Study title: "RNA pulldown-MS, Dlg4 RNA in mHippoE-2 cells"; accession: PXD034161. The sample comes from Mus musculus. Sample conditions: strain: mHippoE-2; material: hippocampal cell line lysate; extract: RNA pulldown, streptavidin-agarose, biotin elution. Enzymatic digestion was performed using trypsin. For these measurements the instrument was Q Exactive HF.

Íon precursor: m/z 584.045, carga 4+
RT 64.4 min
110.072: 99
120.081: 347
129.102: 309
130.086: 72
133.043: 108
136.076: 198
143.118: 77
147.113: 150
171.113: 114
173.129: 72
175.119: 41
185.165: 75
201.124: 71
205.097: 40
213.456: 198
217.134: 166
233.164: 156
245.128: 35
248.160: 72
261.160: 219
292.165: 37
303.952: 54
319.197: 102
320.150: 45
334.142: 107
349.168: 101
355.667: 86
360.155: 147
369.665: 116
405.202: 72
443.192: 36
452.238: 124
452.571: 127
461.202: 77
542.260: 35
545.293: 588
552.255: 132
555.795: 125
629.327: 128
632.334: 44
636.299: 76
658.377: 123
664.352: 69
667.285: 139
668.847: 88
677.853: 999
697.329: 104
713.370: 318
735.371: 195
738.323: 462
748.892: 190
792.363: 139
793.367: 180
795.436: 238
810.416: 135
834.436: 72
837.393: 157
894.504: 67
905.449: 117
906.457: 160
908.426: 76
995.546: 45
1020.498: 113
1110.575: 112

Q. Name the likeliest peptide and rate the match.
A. YKGGTC[+57.0215]AVAAPFDTVHIPEATK (firm, 99%)

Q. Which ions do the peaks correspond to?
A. {"110.072": "H immonium", "120.081": "F immonium", "129.102": "y1-H2O", "130.086": "y1-NH3", "133.043": "C(cam) immonium", "136.076": "Y immonium", "143.118": "internal AV-CO", "147.113": "y1", "171.113": "internal AV", "173.129": "internal TV-CO", "201.124": "internal TV", "245.128": "b5-H2O++", "248.160": "y2", "292.165": "b2", "319.197": "y3", "360.155": "internal PFD", "369.665": "b7++", "452.238": "y12+++", "452.571": "y12+++ isotope", "461.202": "internal PFDT", "545.293": "y5", "555.795": "y10++", "629.327": "y11++", "658.377": "y6", "667.285": "b6", "668.847": "y12-H2O++", "677.853": "y12++", "697.329": "internal PFDTVH", "713.370": "y13++", "738.323": "b7", "748.892": "y14++", "795.436": "y7", "837.393": "b8", "894.504": "y8", "905.449": "y17-NH3++", "908.426": "b9", "995.546": "y9", "1110.575": "y10"}

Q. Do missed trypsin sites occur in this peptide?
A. n = 1; after K2.

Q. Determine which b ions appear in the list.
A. b2, b6, b7, b8 and b9.

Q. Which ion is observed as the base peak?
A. m/z 677.853 is y12++: the last 12 residues (PFDTVHIPEATK), charge 2+.